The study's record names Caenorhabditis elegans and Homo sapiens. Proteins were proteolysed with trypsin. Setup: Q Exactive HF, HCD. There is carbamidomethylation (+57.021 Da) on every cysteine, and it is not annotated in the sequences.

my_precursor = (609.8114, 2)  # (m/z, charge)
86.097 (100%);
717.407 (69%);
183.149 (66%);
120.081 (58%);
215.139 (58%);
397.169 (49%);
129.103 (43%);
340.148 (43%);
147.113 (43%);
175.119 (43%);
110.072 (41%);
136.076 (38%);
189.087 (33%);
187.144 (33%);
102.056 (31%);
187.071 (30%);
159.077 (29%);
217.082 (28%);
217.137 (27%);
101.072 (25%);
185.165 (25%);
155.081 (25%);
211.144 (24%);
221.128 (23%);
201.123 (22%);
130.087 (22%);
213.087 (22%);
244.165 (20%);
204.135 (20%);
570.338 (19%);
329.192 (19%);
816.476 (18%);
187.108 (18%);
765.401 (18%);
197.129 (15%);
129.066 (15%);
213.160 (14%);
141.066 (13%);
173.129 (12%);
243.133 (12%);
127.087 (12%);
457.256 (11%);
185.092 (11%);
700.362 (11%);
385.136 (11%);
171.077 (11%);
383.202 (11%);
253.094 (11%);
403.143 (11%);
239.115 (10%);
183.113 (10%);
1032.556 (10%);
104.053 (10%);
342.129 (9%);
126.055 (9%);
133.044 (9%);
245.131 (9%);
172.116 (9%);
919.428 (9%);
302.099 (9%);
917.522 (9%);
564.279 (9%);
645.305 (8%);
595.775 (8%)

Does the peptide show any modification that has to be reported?
Yep: deamidation on N3.

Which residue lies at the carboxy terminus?
Arginine (R)

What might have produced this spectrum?
1. GEN[Deamidated]TVFLQGPR 0.99

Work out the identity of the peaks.
imm. L/I at 86.097 | imm. Q at 101.072 | imm. E at 102.056 | imm. F at 120.081 | a(2) at 159.077 | y(1) at 175.119 | b(2) at 187.071 | b(3) at 302.099 | y(3) at 329.192 | b(4)-H2O at 385.136 | b(4) at 403.143 | y(4) at 457.256 | y(5) at 570.338 | y(6) at 717.407 | y(7) at 816.476 | y(8) at 917.522 | y(9) at 1032.556

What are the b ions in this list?
b2, b3 and b4.

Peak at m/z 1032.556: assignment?
m/z 1032.556 is identified as y(9), representing the last 9 residues (NTVFLQGPR), charge 1+.

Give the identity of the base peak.
Peak at m/z 86.097, assigned imm. L/I: the immonium ion of leucine or isoleucine.

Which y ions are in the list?
y1, y3, y4, y5, y6, y7, y8 and y9.